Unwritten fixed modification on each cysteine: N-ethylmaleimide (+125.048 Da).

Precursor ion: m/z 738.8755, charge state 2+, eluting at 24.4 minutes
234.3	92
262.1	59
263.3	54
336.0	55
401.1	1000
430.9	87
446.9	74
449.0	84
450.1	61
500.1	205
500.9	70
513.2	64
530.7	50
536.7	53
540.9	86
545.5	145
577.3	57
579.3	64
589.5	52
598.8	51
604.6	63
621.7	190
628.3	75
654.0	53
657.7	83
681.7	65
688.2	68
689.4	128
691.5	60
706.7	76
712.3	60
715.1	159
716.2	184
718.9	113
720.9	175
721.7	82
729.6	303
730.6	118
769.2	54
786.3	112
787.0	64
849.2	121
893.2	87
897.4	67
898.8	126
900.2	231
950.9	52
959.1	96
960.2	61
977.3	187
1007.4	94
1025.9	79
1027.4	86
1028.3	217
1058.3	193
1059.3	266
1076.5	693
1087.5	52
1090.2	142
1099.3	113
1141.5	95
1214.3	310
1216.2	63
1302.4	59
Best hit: AYTLQNGTQVPER
Certainty: 99%
Mods: none
Molecular formula: C63H101N19O22
Theoretical neutral mass: 1475.7369 Da
Annotated peaks:
m/z 401.1: y3+
m/z 1076.5: b10+
m/z 729.6: precursor-H2O++
m/z 1059.3: b10-NH3+
m/z 900.2: y8+
m/z 1028.3: y9+
m/z 500.1: y4+
m/z 1058.3: b10-H2O+
m/z 621.7: y11++
m/z 977.3: b9+
m/z 849.2: b8+
m/z 786.3: y7+
m/z 1141.5: y10+
m/z 449.0: b4+
m/z 628.3: y5+
m/z 500.9: y4+ 13C
m/z 712.3: y6-NH3+
m/z 1302.4: b12+
m/z 577.3: b5+
m/z 336.0: b3+
m/z 769.2: y7-NH3+

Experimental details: Cleaved with trypsin. Instrument: Orbitrap Fusion Lumos, CID. Low-resolution MS/MS; allow 0.5 m/z on fragment masses.